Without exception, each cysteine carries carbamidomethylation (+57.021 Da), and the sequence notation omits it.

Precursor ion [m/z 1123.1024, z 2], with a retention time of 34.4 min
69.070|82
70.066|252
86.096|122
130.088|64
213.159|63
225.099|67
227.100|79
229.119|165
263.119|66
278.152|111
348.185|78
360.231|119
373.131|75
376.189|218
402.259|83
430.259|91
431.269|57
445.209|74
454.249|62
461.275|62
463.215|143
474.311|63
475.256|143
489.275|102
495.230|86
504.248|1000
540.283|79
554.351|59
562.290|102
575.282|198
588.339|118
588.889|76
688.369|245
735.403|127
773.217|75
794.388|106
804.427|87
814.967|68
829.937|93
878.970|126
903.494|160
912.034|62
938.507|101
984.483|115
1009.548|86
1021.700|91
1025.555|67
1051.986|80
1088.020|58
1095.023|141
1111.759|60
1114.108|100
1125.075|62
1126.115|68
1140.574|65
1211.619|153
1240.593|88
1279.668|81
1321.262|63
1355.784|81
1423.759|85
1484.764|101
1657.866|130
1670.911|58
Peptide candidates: {"LDFLVFSVIADSHILAPEMK": "99%"}
Matched intensity: 62%
Backbone bonds with an ion: 14 of 19
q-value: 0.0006
Order not shown by the fragments: L1-D2, V8-I9, H13-I14, P17-E18, M19-K20
Fragment assignments: Imm-P at 70.066, Imm-L/I at 86.096, y1-NH3 at 130.088, internal LV at 213.159, internal SH at 225.099, internal PE at 227.100, b2 at 229.119, y2 at 278.152, a3 at 348.185, internal FLV at 360.231, b3 at 376.189, a4 at 461.275, internal DFLV at 475.256, b4 at 489.275, y4 at 504.248, y5 at 575.282, b5 at 588.339, y6 at 688.369, b6 at 735.403, b7-H2O at 804.427, y16++ at 878.970, b8-H2O at 903.494, y8 at 938.507, y9 at 1025.555, p-H2O++ at 1114.108, y10 at 1140.574, y11 at 1211.619, y13 at 1423.759, y15 at 1657.866, b15 at 1670.911

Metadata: Digestion of the proteins employed trypsin. The technique used to fragment the peptides was CID.